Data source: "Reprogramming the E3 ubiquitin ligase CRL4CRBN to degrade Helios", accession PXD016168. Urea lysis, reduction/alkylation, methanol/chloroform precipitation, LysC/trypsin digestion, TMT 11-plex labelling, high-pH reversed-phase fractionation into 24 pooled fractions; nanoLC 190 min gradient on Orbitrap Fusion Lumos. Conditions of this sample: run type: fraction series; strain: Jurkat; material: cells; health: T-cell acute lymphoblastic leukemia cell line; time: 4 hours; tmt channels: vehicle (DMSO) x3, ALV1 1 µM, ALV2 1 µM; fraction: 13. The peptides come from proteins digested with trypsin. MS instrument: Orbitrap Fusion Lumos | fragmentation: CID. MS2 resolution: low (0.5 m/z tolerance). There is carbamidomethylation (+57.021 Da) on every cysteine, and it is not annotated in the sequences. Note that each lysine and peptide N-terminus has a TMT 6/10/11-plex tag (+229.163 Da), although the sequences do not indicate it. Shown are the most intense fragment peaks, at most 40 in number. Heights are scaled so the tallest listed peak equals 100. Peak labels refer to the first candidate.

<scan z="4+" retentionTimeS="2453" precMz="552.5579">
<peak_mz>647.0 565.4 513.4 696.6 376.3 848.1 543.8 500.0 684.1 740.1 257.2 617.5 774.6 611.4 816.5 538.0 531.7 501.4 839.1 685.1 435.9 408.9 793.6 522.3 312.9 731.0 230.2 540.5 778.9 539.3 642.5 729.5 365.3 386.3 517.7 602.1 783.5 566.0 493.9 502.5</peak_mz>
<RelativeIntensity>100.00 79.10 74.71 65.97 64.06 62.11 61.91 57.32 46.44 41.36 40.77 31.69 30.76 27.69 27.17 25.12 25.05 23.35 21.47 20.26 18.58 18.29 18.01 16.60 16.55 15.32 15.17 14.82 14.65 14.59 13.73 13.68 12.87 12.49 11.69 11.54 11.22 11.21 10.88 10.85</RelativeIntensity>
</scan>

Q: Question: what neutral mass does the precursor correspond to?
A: That works out to 2206.202 Da: (m/z − 1.00728) × 4.

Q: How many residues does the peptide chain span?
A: Number of residues: 13.

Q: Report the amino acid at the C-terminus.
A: K, lysine.

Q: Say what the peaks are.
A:
376.3 → y1
513.4 → y2
257.2 → y2++
642.5 → y3
729.5 → y4
365.3 → y4++
816.5 → y5
408.9 → y5++
522.3 → y11+++
435.9 → b4++
500.0 → b5++
565.4 → b6++
647.0 → b7++
696.6 → b8++
740.1 → b9++
783.5 → b10++
848.1 → b11++
731.0 → b9-H2O++
839.1 → b11-H2O++

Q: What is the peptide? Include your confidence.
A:
- GKPEQMYVSSEHK 99%

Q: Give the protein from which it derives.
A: BLOC-2 complex member HPS5 (HPS5, Q9UPZ3), residues 110 to 122.